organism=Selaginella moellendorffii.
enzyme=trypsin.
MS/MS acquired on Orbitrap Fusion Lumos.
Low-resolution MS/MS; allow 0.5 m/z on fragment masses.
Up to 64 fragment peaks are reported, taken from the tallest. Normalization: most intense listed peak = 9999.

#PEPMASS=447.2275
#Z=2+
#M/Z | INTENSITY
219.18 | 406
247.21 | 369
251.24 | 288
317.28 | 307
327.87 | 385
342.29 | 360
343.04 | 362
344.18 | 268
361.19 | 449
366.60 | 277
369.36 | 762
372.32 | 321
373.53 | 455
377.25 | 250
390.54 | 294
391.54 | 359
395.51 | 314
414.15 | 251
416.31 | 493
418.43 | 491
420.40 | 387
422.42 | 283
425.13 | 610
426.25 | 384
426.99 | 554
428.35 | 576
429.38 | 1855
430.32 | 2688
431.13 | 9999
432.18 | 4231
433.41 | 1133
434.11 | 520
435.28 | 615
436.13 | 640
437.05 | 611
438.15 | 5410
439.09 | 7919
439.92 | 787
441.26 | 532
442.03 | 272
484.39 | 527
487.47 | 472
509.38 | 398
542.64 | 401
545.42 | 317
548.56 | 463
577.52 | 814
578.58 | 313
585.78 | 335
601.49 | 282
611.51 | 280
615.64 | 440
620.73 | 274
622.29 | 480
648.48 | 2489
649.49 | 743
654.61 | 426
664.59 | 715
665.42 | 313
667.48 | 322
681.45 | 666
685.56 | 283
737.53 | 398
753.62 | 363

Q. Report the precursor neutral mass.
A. Subtract 1.00728 from the m/z and multiply the result by 2: 892.440 Da.

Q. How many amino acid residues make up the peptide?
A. The peptide has 8 residues.

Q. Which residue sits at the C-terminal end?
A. Arginine (R)

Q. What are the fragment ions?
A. 430.32 = y4; 438.15 = prec-H2O^2; 577.52 = y5; 578.58 = y5+i; 648.48 = b6; 649.49 = b6+i; 664.59 = y6; 665.42 = y6+i

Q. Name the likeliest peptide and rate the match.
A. DNSFIAAR (0.85) / something else (0.15)

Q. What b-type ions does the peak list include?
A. b6.

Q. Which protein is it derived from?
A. Asparagine synthetase [glutamine-hydrolyzing] (SELMODRAFT_81509, D8QYR0), residues 128 to 135; number of other genes with the same peptide: 1.

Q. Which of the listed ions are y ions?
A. y4, y5 and y6.